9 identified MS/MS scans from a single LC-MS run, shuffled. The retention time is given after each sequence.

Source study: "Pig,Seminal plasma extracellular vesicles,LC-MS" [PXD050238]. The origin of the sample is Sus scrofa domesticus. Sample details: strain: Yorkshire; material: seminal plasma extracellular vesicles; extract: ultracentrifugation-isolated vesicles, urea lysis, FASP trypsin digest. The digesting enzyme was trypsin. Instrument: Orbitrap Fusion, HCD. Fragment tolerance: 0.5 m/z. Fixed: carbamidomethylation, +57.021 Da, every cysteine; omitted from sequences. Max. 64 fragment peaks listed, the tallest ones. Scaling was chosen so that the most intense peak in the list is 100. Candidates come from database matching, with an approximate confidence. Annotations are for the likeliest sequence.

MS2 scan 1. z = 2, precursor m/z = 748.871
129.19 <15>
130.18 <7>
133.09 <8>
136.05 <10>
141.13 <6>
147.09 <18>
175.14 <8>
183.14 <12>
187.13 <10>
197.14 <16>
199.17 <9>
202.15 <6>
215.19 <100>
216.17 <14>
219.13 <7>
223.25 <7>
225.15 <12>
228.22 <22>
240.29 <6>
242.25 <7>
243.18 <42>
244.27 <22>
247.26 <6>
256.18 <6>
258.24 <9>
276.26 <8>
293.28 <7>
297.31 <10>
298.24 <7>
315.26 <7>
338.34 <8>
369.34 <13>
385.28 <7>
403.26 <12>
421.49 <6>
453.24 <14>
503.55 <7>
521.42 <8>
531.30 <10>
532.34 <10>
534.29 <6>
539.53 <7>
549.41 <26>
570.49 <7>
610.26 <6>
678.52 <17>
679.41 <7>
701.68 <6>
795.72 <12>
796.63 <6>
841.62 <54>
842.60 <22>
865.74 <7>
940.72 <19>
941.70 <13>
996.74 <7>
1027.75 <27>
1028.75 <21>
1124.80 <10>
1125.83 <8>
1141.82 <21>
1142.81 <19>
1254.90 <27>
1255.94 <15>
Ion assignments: {"129.19": "y1-H2O", "147.09": "y1", "215.19": "a2", "225.15": "b2-H2O", "243.18": "b2", "276.26": "y2", "338.34": "b3-H2O", "421.49": "y6^2", "539.53": "b5-H2O", "549.41": "y4", "678.52": "y5", "679.41": "y5 M+1", "841.62": "y6", "842.60": "y6 M+1", "940.72": "y7", "941.70": "y7 M+1", "1027.75": "y8", "1028.75": "y8 M+1", "1124.80": "y9-NH3", "1125.83": "y9-NH3 M+1", "1141.82": "y9", "1142.81": "y9 M+1", "1254.90": "y10", "1255.94": "y10 M+1"}
Interpretation: EILNSVYECIEK (confident)
Elution time: 49.5 minutes

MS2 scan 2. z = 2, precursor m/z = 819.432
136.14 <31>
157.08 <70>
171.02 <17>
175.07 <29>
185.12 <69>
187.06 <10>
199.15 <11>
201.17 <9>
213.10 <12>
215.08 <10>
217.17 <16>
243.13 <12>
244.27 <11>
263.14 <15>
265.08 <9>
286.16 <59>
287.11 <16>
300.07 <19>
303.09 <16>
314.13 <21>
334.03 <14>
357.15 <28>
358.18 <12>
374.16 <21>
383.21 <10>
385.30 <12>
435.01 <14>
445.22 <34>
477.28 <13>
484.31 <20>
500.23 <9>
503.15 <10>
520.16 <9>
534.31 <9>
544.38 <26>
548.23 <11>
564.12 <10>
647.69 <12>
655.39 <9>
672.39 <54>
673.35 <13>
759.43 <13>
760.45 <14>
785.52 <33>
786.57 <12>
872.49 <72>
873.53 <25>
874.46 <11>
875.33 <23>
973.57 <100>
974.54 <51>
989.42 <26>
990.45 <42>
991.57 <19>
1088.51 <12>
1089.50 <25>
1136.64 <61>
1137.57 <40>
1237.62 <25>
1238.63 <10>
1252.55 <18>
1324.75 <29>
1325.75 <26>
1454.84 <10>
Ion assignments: {"136.14": "Imm-Y", "157.08": "a2 or y1-H2O", "175.07": "y1", "185.12": "b2", "286.16": "a3", "303.09": "y2", "314.13": "b3", "357.15": "y3-NH3", "374.16": "y3", "383.21": "b4-H2O", "445.22": "y4", "484.31": "b5-H2O", "544.38": "y5", "655.39": "y6-NH3", "672.39": "y6", "673.35": "y6 M+1", "785.52": "y7", "786.57": "y7 M+1", "872.49": "y8", "873.53": "y8 M+1", "973.57": "y9", "974.54": "y9 M+1", "1136.64": "y10", "1137.57": "y10 M+1", "1237.62": "y11", "1238.63": "y11 M+1", "1324.75": "y12", "1325.75": "y12 M+1"}
Interpretation: ALESTYTSIQVAAQR (confident)
Elution time: 36.3 minutes

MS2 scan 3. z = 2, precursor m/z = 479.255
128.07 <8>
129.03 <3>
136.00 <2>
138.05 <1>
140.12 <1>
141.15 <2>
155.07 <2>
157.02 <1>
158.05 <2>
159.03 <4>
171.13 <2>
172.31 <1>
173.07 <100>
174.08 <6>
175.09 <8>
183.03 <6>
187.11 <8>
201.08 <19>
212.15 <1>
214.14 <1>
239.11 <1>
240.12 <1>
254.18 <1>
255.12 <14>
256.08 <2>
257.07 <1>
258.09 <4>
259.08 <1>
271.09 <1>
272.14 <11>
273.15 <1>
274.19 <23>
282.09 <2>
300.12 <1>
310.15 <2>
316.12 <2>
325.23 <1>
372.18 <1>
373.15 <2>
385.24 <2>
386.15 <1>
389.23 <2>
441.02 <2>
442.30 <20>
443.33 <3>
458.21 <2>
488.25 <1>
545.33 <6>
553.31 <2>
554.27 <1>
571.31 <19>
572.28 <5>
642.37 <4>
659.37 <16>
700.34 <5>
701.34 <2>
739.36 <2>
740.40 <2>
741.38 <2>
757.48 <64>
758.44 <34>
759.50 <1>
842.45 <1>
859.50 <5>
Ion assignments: {"173.07": "a2", "175.09": "y1", "183.03": "b2-H2O", "201.08": "b2", "255.12": "y2-NH3", "258.09": "b3", "272.14": "y2", "385.24": "y3", "442.30": "y4", "443.33": "y4 M+1", "545.33": "a6", "553.31": "y5-H2O", "571.31": "y5", "572.28": "y5 M+1", "700.34": "y6", "701.34": "y6 M+1", "739.36": "y7-H2O", "757.48": "y7", "758.44": "y7 M+1"}
Interpretation: SLGEEGLPR (confident)
Elution time: 22.2 minutes

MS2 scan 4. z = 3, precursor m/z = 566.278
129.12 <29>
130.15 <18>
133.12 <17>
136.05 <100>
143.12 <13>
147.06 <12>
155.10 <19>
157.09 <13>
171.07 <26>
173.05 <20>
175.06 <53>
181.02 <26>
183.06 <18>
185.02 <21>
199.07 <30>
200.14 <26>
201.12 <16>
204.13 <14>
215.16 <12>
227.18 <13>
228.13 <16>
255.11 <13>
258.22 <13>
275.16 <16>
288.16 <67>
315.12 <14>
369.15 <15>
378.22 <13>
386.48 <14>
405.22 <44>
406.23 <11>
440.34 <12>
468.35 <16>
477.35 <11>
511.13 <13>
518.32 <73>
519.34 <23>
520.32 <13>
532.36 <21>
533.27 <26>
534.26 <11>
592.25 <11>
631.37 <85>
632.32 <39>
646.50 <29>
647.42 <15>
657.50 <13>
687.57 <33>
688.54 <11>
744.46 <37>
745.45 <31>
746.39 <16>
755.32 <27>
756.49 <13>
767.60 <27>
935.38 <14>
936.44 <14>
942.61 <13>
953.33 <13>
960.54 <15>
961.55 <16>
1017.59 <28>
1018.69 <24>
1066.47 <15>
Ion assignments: {"136.05": "Imm-Y", "157.09": "y1-H2O", "175.06": "y1", "378.22": "b5^2", "405.22": "y3", "406.23": "y3 M+1", "468.35": "b7-H2O^2", "477.35": "b7^2", "518.32": "y4", "519.34": "y4 M+1", "631.37": "y5", "632.32": "y5 M+1", "687.57": "y11^2", "744.46": "y6", "755.32": "b5", "756.49": "b5 M+1", "767.60": "y12^2", "935.38": "b7-H2O", "942.61": "y8", "953.33": "b7", "1066.47": "b8"}
Interpretation: YCCRDPTLLITER (confident)
Elution time: 35.3 minutes

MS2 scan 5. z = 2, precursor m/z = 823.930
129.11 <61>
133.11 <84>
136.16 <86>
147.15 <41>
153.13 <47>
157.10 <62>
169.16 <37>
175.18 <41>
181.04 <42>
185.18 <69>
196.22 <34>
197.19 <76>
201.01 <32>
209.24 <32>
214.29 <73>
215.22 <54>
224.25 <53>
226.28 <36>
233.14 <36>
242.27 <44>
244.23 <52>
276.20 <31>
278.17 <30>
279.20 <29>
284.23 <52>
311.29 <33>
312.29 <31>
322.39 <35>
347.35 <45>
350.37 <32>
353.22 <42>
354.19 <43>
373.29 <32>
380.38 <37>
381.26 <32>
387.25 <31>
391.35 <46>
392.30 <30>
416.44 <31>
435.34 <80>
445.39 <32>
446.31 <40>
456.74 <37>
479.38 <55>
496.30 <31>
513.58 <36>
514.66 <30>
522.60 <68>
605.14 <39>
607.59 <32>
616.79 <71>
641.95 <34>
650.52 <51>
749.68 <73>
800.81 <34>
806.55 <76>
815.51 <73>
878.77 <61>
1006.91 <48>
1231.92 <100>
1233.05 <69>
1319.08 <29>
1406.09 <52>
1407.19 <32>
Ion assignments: {"175.18": "y1", "214.29": "a2", "242.27": "b2", "322.39": "y2", "416.44": "b4", "435.34": "y3", "513.58": "b5", "522.60": "y4", "616.79": "y10^2", "650.52": "y5", "749.68": "y6", "878.77": "y7", "1006.91": "y8", "1231.92": "y10", "1233.05": "y10 M+1", "1319.08": "y11", "1406.09": "y12", "1407.19": "y12 M+1"}
Interpretation: QLSSPQQEVQSIFR (confident)
Elution time: 56.5 minutes

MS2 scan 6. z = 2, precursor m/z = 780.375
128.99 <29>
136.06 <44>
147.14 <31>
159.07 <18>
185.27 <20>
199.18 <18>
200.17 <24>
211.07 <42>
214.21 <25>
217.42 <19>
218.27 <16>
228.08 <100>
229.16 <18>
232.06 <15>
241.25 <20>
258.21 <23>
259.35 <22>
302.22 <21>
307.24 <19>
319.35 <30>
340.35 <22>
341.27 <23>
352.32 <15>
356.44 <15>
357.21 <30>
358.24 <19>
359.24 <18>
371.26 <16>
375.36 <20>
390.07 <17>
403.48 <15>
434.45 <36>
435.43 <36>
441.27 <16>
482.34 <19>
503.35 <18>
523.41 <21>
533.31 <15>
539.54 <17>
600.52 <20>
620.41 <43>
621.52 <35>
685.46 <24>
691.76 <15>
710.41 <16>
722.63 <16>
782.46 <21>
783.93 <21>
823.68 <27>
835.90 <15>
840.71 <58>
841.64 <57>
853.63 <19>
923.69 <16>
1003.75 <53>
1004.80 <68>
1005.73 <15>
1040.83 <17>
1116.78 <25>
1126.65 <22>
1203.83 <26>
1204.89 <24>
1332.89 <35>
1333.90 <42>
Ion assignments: {"136.06": "Imm-Y", "147.14": "y1", "159.07": "Imm-W", "200.17": "a2 or y2-H2O", "228.08": "b2", "319.35": "y3", "340.35": "b3-NH3", "357.21": "b3", "434.45": "y4", "539.54": "b5-H2O", "620.41": "y5", "840.71": "y7", "923.69": "b8-NH3", "1003.75": "y8", "1116.78": "y9", "1126.65": "b9", "1203.83": "y10", "1204.89": "y10 M+1", "1332.89": "y11"}
Interpretation: VQESLYGYWDTAK (confident)
Elution time: 46.4 minutes

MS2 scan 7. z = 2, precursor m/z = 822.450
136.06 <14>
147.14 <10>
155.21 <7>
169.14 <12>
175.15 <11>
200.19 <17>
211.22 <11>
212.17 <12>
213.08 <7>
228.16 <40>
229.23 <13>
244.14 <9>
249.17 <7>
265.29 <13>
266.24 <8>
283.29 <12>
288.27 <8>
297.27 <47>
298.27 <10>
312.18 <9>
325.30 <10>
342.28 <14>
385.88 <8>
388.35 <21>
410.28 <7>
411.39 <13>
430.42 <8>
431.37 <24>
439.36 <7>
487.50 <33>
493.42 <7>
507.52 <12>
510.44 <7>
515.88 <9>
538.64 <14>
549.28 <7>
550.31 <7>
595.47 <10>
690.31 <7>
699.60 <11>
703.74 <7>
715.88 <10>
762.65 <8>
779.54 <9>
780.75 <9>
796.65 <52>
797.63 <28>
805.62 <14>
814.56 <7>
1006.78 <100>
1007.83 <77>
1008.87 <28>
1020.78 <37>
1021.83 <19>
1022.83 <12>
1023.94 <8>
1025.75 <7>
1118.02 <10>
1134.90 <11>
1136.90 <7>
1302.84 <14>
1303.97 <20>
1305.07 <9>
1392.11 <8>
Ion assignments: {"175.15": "y1", "200.19": "a2", "211.22": "b2-NH3", "228.16": "b2", "325.30": "b3-NH3", "342.28": "b3", "411.39": "a4", "439.36": "b4", "487.50": "y4", "493.42": "b5-NH3", "510.44": "b5", "699.60": "y6", "779.54": "y7-NH3", "796.65": "y7", "797.63": "y7 M+1", "1006.78": "y9", "1007.83": "y9 M+1", "1025.75": "b10-NH3", "1134.90": "y10", "1302.84": "y12"}
Interpretation: NLNPAQPLPPDLQAR (confident)
Elution time: 42.1 minutes

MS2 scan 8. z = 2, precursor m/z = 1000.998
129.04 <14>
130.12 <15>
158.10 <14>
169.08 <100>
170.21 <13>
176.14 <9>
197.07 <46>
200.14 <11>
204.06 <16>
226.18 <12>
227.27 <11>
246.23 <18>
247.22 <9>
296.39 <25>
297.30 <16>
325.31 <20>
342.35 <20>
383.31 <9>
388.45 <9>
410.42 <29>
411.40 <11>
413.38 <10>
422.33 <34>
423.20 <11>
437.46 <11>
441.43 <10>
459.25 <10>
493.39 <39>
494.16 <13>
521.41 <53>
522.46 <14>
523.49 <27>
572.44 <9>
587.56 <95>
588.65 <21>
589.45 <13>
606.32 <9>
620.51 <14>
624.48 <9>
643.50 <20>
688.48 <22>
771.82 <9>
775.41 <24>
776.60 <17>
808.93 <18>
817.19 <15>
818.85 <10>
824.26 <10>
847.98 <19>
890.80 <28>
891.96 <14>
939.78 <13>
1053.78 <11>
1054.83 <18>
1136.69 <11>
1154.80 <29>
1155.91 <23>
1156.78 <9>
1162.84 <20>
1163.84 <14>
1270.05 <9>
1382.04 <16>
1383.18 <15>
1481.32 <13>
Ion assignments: {"130.12": "y1-NH3", "226.18": "b2", "246.23": "y2", "325.31": "b3", "422.33": "b4", "423.20": "b4 M+1", "493.39": "a5", "521.41": "b5", "522.46": "b5 M+1", "587.56": "y5", "588.65": "y5 M+1", "620.51": "b6", "688.48": "y6", "775.41": "y7", "1053.78": "y9", "1136.69": "y10-H2O", "1154.80": "y10", "1155.91": "y10 M+1"}
Interpretation: [-17.0265]-QNVPVVNITYDSTPEDVK (confident)
Elution time: 59.7 minutes

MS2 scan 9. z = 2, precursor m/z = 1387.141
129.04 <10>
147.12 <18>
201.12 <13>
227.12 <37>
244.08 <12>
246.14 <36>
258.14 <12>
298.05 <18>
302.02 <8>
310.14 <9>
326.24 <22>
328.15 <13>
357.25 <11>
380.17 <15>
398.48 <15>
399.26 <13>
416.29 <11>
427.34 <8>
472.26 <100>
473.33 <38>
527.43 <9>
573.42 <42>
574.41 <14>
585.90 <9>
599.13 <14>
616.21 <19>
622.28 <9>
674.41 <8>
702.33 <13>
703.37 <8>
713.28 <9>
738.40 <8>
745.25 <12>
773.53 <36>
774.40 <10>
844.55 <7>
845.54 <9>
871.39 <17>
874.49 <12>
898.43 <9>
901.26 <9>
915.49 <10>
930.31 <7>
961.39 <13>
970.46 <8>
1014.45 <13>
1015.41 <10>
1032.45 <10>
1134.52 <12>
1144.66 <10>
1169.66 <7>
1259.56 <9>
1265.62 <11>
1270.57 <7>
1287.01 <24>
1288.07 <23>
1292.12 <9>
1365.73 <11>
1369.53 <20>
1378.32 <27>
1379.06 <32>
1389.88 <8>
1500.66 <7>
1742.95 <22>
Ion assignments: {"129.04": "y1-H2O", "147.12": "y1", "201.12": "b2", "246.14": "y2", "258.14": "b3", "357.25": "y3-H2O", "472.26": "y4", "473.33": "y4 M+1", "573.42": "y5", "574.41": "y5 M+1", "616.21": "b7", "702.33": "y6", "703.37": "y6 M+1", "745.25": "b8", "773.53": "y7", "774.40": "y7 M+1", "844.55": "y8", "871.39": "y16^2", "874.49": "b9", "898.43": "y9-NH3", "915.49": "y9", "1014.45": "b11-H2O", "1015.41": "b11-H2O M+1", "1032.45": "b11", "1144.66": "y11", "1287.01": "y25^2", "1369.53": "b14-NH3", "1378.32": "prec-H2O^2", "1379.06": "prec-NH3^2", "1500.66": "b15"}
Interpretation: AEGAGTEEEGTPKENETQAAAETPEVK (confident)
Elution time: 18.0 minutes